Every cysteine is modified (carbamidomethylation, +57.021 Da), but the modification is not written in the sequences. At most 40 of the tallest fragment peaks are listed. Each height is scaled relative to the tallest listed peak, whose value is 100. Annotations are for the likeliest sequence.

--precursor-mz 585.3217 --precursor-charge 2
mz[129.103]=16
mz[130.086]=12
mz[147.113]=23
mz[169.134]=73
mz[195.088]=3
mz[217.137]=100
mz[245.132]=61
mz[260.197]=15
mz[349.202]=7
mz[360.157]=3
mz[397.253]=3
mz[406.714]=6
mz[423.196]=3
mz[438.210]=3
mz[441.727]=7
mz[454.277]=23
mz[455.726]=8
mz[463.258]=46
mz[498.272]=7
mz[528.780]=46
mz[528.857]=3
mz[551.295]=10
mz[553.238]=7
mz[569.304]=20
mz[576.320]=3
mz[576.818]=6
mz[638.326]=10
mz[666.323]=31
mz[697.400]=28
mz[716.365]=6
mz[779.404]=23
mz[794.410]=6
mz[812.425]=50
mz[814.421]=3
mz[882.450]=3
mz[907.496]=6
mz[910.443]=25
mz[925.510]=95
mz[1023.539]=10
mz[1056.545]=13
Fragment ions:
147.113	y_1
260.197	y_2
397.253	y_3
454.277	y_4
569.304	y_5
697.400	y_6
349.202	y_6^2
812.425	y_7
406.714	y_7^2
925.510	y_8
463.258	y_8^2
1056.545	y_9
528.780	y_9^2
245.132	b_2
716.365	b_6
910.443	b_8
455.726	b_8^2
1023.539	b_9
129.103	y_1-H2O
130.086	y_1-NH3
551.295	y_5-H2O
794.410	y_7-H2O
907.496	y_8-H2O
217.137	a_2
882.450	a_8
576.320	p-H2O^2
195.088	int GH
360.157	int MLD
423.196	int DGHI
438.210	int KDGH
Ranking: {"LMLDKDGHIK": "99%"}
Formula: C51H88N14O15S
Theoretical neutral mass: 1168.6274 Da
Backbone bonds with an ion: 9 of 9

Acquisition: In terms of species, the sample is from Homo sapiens. Method used for fragmentation: HCD.